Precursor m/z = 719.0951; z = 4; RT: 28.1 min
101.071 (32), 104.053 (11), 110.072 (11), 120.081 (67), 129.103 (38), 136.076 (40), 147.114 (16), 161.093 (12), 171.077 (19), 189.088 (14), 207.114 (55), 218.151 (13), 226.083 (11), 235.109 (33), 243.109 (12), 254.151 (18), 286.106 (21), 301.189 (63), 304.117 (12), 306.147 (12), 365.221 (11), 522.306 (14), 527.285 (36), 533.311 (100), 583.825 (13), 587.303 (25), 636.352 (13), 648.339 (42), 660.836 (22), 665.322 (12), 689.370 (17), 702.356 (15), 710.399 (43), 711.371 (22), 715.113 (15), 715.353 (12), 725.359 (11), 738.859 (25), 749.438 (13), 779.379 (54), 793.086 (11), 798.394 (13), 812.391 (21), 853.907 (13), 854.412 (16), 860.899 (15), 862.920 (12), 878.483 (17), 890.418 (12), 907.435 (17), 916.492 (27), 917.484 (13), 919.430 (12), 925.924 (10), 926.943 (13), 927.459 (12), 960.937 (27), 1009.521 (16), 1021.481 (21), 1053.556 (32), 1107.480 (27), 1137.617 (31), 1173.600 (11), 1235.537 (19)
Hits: {"STDPGSKDKGGELGFFTQNQMDPAFAK": "high, 99%"}
PTMs: none; Mass error: +6.1 ppm; Matched intensity: 43%; Backbone bonds with an ion: 14 of 26; Residues whose order the peaks leave open: S1-T2, P4-G14, P23-A24
Labelled peaks: 533.311: y5, 120.081: imm(F), 779.379: y7, 648.339: y6, 129.103: y1-H2O, 101.071: imm(Q), 738.859: b15²⁺, 286.106: b3-H2O, 812.391: b16²⁺, 1021.481: y9, 171.077: b2-H2O, 907.435: y8, 147.114: y1, 854.412: b17-H2O²⁺ 13C, 189.088: b2, 218.151: y2, 926.943: b18²⁺, 853.907: b17-H2O²⁺, 890.418: y8-NH3, 304.117: b3, 862.920: b17²⁺, 161.093: a2, 665.322: b14²⁺, 365.221: y3, 104.053: imm(M)

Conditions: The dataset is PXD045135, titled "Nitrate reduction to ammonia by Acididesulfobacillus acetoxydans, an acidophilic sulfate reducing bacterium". The biological material was derived from Acididesulfobacillus acetoxydans. enzyme=trypsin. MS2 spectra: HCD, acquired on Orbitrap Exploris 480.